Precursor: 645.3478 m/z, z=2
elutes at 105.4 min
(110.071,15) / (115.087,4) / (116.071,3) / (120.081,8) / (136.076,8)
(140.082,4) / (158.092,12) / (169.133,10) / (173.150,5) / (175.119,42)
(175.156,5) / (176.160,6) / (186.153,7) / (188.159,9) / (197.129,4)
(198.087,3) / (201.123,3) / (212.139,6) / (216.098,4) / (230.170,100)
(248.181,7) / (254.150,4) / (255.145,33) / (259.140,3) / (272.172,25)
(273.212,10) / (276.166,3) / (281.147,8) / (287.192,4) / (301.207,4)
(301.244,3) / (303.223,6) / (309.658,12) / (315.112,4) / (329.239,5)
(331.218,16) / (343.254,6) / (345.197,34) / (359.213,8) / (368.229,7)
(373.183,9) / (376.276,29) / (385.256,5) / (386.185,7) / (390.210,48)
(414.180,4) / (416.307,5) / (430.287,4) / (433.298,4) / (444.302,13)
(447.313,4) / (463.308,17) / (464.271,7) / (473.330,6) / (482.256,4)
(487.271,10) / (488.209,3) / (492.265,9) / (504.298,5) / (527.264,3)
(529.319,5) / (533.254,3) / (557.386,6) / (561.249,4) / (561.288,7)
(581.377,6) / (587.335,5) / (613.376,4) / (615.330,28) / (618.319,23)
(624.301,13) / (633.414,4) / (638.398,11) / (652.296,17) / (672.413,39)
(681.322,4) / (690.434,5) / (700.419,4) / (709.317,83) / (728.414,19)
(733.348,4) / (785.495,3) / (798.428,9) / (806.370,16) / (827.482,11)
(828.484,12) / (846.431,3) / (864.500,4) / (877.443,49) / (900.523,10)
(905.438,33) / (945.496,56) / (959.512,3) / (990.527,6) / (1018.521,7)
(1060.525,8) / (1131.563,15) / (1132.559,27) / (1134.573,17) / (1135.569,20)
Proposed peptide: [TMT6plex]-DFC[Carbamidomethyl]GPVLPR [99%]
PTMs: a TMT 6/10/11-plex tag on the N-terminus and carbamidomethylation on C3
Elemental formula: C55[13C]4H93N14[15N]O15S
Calculated monoisotopic mass: 1288.6801 Da
Mass error: +0.7 ppm
Matched intensity: 48%
Bond coverage: 8 of 8
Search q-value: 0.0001
Neutral mass: 1288.681 Da
Stretches of unproven order: none
Peak annotations:
175.119 y1 +R
272.172 y2 +P
385.256 y3 +L
581.377 y5 +PV
638.398 y6 +G
798.428 y7 +C[Carbamidomethyl]
945.496 y8 +F
345.197 b1 +[TMT6plex]-D
492.265 b2 +F
652.296 b3 +C[Carbamidomethyl]
709.317 b4 +G
806.370 b5 +P
905.438 b6 +V
1018.521 b7 +L
158.092 y1-NH3
255.145 y2-NH3
368.229 y3-NH3
464.271 a2
624.301 a3
681.322 a4
877.443 a6
990.527 a7
254.150 int GPV
315.112 int C[Carbamidomethyl]GP
414.180 int C[Carbamidomethyl]GPV
120.081 imm F
230.170 intact tag
Another precursor seems to contribute: [TMT6plex]-TLLDIDNTR, 2+, precursor 645.37. Ions: y2 276.166, y3 390.210, b2 444.302, b3 557.386, y5 618.319, b4 672.413, y6 733.348, b5 785.495, y7 846.431, b6 900.523, y8 959.512

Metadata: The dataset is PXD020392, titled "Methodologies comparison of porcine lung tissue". The sample was sourced from Sus scrofa domesticus. Conditions of this sample: material: lung tissue; tmt mix: control and hydrogen sulfide inhalation lung samples; fraction: fraction 4. Enzyme: trypsin. Spectra from Orbitrap Fusion Lumos, fragmentation method HCD.